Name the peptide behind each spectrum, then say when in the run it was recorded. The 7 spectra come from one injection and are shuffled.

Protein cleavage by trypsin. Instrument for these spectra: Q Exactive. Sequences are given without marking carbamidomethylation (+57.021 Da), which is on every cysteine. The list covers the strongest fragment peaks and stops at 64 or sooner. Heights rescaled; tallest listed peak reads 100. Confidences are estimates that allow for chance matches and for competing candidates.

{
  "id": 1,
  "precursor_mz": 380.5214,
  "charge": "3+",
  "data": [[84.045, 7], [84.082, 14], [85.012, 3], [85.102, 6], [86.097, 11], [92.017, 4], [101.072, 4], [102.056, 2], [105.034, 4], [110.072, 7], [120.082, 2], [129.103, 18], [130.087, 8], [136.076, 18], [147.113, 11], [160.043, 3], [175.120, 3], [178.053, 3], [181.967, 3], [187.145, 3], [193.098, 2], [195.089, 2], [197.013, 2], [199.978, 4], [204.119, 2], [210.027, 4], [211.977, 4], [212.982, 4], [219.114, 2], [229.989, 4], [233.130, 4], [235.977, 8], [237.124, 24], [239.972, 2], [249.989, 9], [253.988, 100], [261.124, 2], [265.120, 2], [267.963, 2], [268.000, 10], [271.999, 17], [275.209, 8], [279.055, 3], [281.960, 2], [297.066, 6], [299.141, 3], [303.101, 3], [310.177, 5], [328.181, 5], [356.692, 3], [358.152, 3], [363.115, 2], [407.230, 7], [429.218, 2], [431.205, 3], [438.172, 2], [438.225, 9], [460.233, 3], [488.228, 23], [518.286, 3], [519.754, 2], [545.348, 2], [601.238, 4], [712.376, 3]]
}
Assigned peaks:
147.113: y1 +K
275.209: y2 +K
328.181: y6 2+
712.376: y7 +G
356.692: y7 2+
438.225: y8 2+ +Y
519.754: y9 2+ +Y
265.120: b2 +TY
129.103: y1-H2O
130.087: y1-NH3
429.218: y8-H2O 2+
237.124: a2
358.152: int(YGH)
84.082: immonium K-NH3
110.072: immonium H
136.076: immonium Y
Match: TYYGHGADKK, probability 99%
RT (min): 48.4

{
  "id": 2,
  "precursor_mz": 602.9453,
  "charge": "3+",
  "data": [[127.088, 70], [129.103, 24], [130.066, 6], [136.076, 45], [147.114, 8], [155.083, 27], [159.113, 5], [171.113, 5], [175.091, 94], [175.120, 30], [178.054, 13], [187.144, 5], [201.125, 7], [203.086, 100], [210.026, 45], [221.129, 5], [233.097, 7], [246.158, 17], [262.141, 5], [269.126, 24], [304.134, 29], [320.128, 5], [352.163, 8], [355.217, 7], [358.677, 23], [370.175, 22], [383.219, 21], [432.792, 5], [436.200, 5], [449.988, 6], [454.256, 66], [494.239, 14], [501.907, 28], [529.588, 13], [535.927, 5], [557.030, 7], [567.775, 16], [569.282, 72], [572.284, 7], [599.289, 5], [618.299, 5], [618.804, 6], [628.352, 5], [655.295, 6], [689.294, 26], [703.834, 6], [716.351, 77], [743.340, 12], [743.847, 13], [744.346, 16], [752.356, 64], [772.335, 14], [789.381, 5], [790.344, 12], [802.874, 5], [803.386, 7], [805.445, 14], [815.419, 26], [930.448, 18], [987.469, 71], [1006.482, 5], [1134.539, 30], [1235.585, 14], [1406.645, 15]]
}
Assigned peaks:
175.120: y1 +R
246.158: y2 +A
383.219: y3 +H
454.256: y4 +A
569.282: y5 +D
716.351: y6 +F
358.677: y6 2+
815.419: y7 +V
930.448: y8 +D
987.469: y9 +G
494.239: y9 2+
1134.539: y10 +F
567.775: y10 2+
1235.585: y11 +T
618.299: y11 2+
1406.645: y13 +GN
703.834: y13 2+
752.356: y14 2+ +P
501.907: y14 3+
802.874: y15 2+ +T
203.086: b2 +AM
304.134: b3 +T
743.847: y14-NH3 2+
655.295: b7-H2O
772.335: b15-H2O 2+
175.091: a2
127.088: int(PG-CO)
155.083: int(PG)
233.097: int(MT)
269.126: int(PGN)
320.128: int(FGD)
370.175: int(TPGN)
618.804: y11 2+ M+1
744.346: y14-NH3 2+ M+1
Match: AMTPGNTFGDVFDAHAR, probability 99%
RT (min): 94.5

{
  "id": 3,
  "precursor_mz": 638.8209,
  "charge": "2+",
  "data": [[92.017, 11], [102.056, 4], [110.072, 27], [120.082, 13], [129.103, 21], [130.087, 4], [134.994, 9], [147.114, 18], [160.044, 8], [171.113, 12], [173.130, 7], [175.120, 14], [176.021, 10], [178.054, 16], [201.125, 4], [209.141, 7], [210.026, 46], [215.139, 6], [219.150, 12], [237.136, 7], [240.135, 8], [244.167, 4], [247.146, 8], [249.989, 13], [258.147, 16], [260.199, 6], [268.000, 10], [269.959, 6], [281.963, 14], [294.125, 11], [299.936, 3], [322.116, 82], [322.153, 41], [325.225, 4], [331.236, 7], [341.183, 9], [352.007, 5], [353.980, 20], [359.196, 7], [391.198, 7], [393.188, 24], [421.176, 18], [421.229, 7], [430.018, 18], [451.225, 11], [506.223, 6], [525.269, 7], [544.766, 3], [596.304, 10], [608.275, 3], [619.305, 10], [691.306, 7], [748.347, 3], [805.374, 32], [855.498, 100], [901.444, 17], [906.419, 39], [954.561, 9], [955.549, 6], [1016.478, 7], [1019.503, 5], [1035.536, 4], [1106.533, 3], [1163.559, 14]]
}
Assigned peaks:
175.120: y1 +R
391.198: y3 +SE
506.223: y4 +D
619.305: y5 +L
748.347: y6 +E
805.374: y7 +G
906.419: y8 +T
1019.503: y9 +L
1106.533: y10 +S
1163.559: y11 +G
171.113: b2 +IG
258.147: b3 +S
544.766: y10-H2O 2+
240.135: b3-H2O
102.056: immonium E
Match: IGSLTGELDSER, probability 99%
RT (min): 70.8

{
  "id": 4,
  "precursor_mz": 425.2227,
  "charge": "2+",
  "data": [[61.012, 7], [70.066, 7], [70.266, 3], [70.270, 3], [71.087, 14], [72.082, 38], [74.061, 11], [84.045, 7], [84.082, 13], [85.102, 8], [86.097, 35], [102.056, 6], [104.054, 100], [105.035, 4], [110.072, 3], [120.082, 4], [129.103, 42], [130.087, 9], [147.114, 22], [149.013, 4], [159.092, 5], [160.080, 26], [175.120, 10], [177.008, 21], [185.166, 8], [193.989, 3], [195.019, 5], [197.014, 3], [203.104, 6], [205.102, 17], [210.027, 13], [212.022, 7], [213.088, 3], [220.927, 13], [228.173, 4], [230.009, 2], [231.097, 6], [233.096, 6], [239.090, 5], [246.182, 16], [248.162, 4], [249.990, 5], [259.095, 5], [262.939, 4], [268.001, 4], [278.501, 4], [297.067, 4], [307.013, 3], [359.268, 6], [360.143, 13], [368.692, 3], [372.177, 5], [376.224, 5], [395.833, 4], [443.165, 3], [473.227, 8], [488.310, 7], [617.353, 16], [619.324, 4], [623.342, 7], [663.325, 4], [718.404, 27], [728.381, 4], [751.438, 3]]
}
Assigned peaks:
147.114: y1 +K
246.182: y2 +V
359.268: y3 +I
488.310: y4 +E
617.353: y5 +E
718.404: y6 +T
233.096: b2 +MT
129.103: y1-H2O
130.087: y1-NH3
228.173: y2-H2O
205.102: a2
203.104: int(TE-CO)
213.088: int(TE-H2O)
231.097: int(TE)
259.095: int(EE)
360.143: int(TEE)
372.177: int(EEI)
473.227: int(TEEI)
72.082: immonium V
74.061: immonium T
84.045: immonium E-H2O
84.082: immonium K-NH3
86.097: immonium L/I
102.056: immonium E
104.054: immonium M
Match: MTEEIVK, probability 99%
RT (min): 38.7

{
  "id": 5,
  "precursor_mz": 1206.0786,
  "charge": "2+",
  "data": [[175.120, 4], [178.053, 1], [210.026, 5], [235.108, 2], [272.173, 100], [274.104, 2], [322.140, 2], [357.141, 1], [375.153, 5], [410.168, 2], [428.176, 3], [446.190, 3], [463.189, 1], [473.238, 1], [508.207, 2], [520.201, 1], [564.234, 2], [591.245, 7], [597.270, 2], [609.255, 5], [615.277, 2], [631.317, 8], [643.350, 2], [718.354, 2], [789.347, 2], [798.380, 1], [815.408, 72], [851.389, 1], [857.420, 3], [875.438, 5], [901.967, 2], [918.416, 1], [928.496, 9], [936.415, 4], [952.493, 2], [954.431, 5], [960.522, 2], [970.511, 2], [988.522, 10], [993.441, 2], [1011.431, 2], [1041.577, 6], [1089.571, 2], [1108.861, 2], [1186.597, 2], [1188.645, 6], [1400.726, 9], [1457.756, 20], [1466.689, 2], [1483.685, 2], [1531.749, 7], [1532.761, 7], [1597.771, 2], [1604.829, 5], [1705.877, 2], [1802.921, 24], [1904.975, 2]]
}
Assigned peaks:
175.120: y1 +R
272.173: y2 +P
631.317: y5 +PFD
718.354: y6 +S
815.408: y7 +P
928.496: y8 +I
1041.577: y9 +L
1188.645: y10 +F
1400.726: y12 +PD
1457.756: y13 +G
1604.829: y14 +F
1705.877: y15 +T
1802.921: y16 +P
901.967: y16 2+
952.493: y17 2+ +T
235.108: b2 +AY
322.140: b3 +S
508.207: b5 +GE
609.255: b6 +T
954.431: b9 +PTF
1011.431: b10 +G
1483.685: b14
798.380: y7-NH3
591.245: b6-H2O
789.347: b8-H2O
936.415: b9-H2O
993.441: b10-H2O
274.104: int(SGE)
375.153: int(SGET)
473.238: int(PDFL)
615.277: int(PTFGPD)
Match: AYSGETPTFGPDFLIPSPFDPR, probability 99%
RT (min): 124.7

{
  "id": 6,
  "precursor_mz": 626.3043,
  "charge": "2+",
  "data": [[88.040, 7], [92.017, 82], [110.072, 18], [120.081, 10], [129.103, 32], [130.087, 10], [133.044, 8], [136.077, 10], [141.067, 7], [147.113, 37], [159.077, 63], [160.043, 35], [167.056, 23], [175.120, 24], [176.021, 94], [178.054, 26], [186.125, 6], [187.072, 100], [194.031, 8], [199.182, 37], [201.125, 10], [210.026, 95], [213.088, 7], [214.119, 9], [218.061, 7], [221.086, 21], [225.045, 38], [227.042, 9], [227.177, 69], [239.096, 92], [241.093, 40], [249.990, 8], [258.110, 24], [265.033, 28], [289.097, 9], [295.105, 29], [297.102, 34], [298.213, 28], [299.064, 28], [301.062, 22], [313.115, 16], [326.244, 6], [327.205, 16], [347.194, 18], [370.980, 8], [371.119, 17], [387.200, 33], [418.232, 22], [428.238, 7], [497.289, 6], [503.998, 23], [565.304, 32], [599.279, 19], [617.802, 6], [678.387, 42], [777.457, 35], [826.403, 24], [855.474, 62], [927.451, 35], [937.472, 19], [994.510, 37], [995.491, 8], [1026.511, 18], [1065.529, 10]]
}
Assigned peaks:
147.113: y1 +K
347.194: y3 +AE
418.232: y4 +A
565.304: y5 +F
678.387: y6 +L
777.457: y7 +V
937.472: y8 +C
994.510: y9 +G
187.072: b2 +DA
258.110: b3 +A
129.103: y1-H2O
130.087: y1-NH3
88.040: a1
159.077: a2
617.802: precursor-NH3 2+
289.097: int(AGC)
120.081: immonium F
133.044: immonium C(cam)
Match: DAAGCVLFAAEK, probability 99%
RT (min): 84.3

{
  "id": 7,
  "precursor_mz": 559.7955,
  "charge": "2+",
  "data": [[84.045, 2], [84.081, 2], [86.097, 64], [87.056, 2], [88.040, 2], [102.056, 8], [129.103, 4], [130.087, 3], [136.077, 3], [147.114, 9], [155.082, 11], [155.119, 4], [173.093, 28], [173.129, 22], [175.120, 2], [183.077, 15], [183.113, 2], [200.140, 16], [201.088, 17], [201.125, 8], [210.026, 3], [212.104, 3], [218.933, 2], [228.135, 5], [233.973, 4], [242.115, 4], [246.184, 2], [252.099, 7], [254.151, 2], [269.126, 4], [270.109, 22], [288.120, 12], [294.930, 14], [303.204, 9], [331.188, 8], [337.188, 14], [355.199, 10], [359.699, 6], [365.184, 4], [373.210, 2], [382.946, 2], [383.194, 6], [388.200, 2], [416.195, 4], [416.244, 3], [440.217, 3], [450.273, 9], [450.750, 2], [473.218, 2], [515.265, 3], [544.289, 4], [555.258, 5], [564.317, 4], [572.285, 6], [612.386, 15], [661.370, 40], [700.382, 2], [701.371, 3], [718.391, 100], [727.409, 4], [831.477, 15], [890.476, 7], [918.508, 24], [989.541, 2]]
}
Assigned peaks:
147.114: y1 +K
246.184: y2 +V
303.204: y3 +G
450.273: y4 +F
564.317: y5 +N
661.370: y6 +P
331.188: y6 2+
718.391: y7 +G
359.699: y7 2+
831.477: y8 +L
416.244: y8 2+
918.508: y9 +S
989.541: y10 +A
201.088: b2 +EA
288.120: b3 +S
129.103: y1-H2O
130.087: y1-NH3
701.371: y7-NH3
450.750: y9-H2O 2+
183.077: b2-H2O
270.109: b3-H2O
383.194: b4-H2O
440.217: b5-H2O
102.056: a1
173.093: a2
155.082: int(GP)
173.129: int(SL-CO)
183.113: int(SL-H2O)
201.125: int(SL)
212.104: int(PN)
269.126: int(GPN)
355.199: int(SLGP)
416.195: int(GPNF)
515.265: int(PNFGV)
84.045: immonium E-H2O
84.081: immonium K-NH3
86.097: immonium L/I
87.056: immonium N
Match: EASLGPNFGVK, probability 99%
RT (min): 69.9